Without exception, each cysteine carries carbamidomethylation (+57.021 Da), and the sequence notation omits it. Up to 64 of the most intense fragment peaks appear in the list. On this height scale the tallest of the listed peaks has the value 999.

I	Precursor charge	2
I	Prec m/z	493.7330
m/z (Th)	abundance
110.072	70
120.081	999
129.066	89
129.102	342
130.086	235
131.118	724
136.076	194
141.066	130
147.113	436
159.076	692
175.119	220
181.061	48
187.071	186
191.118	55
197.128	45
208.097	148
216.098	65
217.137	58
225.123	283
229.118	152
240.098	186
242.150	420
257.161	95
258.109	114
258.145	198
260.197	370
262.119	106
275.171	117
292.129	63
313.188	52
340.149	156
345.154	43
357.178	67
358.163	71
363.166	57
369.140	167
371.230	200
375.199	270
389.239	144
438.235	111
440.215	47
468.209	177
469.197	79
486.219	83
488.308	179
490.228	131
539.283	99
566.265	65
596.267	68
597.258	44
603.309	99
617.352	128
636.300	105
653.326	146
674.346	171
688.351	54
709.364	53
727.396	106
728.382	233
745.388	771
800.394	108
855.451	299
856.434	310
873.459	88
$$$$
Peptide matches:
1. DAFNTYQK | firm
Monoisotopic mass: 985.4505 Da
Precursor mass error: +0.9 ppm
Peak identities: 120.081 = Imm-F | 159.076 = a2 | 147.113 = y1 | 129.102 = y1-H2O | 130.086 = y1-NH3 | 258.145 = y2-NH3 | 136.076 = Imm-Y | 187.071 = b2 | 653.326 = y5 | 275.171 = y2 | 438.235 = y3 | 800.394 = y6 | 636.300 = y5-NH3 | 539.283 = y4 | 257.161 = y2-H2O | 363.166 = int FNT | 345.154 = int FNT-H2O

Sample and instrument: Species listed for the study: Spodoptera frugiperda and Trichoplusia ni. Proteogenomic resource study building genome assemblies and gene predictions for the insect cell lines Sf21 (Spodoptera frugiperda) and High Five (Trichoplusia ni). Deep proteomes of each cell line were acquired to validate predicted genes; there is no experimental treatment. The sample: strain: Sf21; material: cells; extract: tryptic peptides, high pH reversed-phase prefractionated; method: MaxQuant Andromeda peak list, HCD FTMS. Digestion enzyme: trypsin. Charge deconvolution was applied to those fragments whose charge was readable.